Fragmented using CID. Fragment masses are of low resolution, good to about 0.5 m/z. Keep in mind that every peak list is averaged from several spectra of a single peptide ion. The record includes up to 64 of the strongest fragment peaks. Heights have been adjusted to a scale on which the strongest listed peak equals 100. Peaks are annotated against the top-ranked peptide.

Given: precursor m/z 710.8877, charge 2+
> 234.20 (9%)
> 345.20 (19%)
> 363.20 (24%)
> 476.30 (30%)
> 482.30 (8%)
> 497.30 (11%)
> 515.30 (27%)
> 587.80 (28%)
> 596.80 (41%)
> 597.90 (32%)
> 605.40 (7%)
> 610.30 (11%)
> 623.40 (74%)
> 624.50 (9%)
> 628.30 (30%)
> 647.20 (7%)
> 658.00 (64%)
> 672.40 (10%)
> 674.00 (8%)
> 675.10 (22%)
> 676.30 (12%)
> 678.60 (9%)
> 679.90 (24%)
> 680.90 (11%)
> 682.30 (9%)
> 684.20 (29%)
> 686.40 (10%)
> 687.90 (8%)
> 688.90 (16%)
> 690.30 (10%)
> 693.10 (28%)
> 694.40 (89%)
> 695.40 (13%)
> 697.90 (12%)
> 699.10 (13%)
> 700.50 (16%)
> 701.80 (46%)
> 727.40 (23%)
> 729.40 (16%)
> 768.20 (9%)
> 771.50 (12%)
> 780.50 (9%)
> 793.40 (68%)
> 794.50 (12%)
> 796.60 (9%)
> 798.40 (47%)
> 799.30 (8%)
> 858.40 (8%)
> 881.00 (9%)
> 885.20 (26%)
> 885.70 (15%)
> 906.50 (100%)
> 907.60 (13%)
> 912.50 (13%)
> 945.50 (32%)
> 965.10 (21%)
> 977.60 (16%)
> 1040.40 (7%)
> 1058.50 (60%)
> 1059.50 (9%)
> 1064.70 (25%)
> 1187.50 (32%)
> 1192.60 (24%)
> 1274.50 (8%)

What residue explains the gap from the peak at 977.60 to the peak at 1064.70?
The gap comes to 87.10. The residue that fits is serine (S), residue mass 87.03.

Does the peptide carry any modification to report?
Modifications to report: none.

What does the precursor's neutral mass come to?
The neutral mass is 1419.761 Da, from (m/z − 1.00728) × 2.

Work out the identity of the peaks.
y8 906.50, y6 694.40, y5 623.40, y7 793.40, b10 1058.50, b8 798.40, precursor-H2O++ 701.80, y11++ 596.80, b9 945.50, b11 1187.50, y4 476.30, b6 628.30, b5 515.30, y10 1064.70, y3 363.20, y11 1192.60, b7 727.40, y3-H2O 345.20, y9 977.60, y6 isotope 695.40, y8 isotope 907.60, y7 isotope 794.50, b6-H2O 610.30, b5-H2O 497.30, y2 234.20, y5 isotope 624.50, b8-H2O 780.50, b10 isotope 1059.50, b8 isotope 799.30, b12 1274.50, b10-H2O 1040.40, y5-H2O 605.40

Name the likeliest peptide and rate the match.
{"VEQSALVAFLESK": "secure"}

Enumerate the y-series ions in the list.
y2, y3, y4, y5, y6, y7, y8, y9, y10 and y11.

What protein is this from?
FACT complex subunit pob3 (pob3, O94529), residues 427 to 439.

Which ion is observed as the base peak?
Ion: y8. m/z: 906.50. Corresponds to the last 8 residues (LVAFLESK), charge 1+.

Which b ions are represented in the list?
b5, b6, b7, b8, b9, b10, b11 and b12.